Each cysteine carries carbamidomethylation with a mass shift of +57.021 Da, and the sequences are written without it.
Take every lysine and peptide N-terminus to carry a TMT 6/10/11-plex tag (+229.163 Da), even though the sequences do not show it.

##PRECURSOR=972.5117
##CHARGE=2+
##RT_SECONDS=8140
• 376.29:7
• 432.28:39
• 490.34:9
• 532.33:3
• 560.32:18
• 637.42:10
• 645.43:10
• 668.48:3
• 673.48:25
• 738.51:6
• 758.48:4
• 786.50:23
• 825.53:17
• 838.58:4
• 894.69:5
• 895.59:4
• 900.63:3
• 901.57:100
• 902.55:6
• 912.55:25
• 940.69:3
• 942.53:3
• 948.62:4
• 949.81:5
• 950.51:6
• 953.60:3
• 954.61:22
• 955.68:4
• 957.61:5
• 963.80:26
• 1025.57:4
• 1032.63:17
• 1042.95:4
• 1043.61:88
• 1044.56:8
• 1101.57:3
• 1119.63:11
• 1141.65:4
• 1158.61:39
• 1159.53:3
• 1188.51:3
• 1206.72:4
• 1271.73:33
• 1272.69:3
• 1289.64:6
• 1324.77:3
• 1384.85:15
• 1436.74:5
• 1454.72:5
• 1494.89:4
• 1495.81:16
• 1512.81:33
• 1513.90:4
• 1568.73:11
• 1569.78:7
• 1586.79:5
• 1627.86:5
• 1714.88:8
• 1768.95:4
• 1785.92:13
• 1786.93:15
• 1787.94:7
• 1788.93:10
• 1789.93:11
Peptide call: SDQLLDMSSTFNK 99%
Modified residues: only the fixed ones
Molecular formula: C78[13C]8H140N18[15N]2O28S
Theoretical neutral mass: 1943.0076 Da
Error: +0.7 ppm
Protein: Vesicle-associated membrane protein 5 (VAMP5, O95183)
Location: 41-53
Organism: Homo sapiens
Residues the ladder does not order: none
Assignments:
376.29 y1
432.28 b2
490.34 y2
532.33 a3
560.32 b3
637.42 y3
645.43 a4
673.48 b4
738.51 y4
758.48 a5
786.50 b5
825.53 y5
894.69 y6-H2O
901.57 b6
902.55 b6 iso1
912.55 y6
963.80 precursor-H2O^2+
1025.57 y7-H2O
1032.63 b7
1043.61 y7
1044.56 y7 iso1
1101.57 b8-H2O
1119.63 b8
1141.65 y8-NH3
1158.61 y8
1159.53 y8 iso1
1188.51 b9-H2O
1206.72 b9
1271.73 y9
1272.69 y9 iso1
1289.64 b10-H2O
1384.85 y10
1436.74 b11-H2O
1454.72 b11
1494.89 y11-H2O
1495.81 y11-NH3
1512.81 y11
1513.90 y11 iso1
1568.73 b12
1569.78 b12 iso1
1627.86 y12

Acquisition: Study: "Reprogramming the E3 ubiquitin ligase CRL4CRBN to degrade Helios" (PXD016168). Sample species: Homo sapiens. The sample: run type: fraction series; strain: Jurkat; material: cells; health: T-cell acute lymphoblastic leukemia cell line; time: 4 hours; tmt channels: vehicle (DMSO) x3, ALV1 1 µM, ALV2 1 µM; fraction: 15. Digest: trypsin. Acquired on Orbitrap Fusion Lumos with CID. The fragment scans are low resolution (about ±0.5 m/z).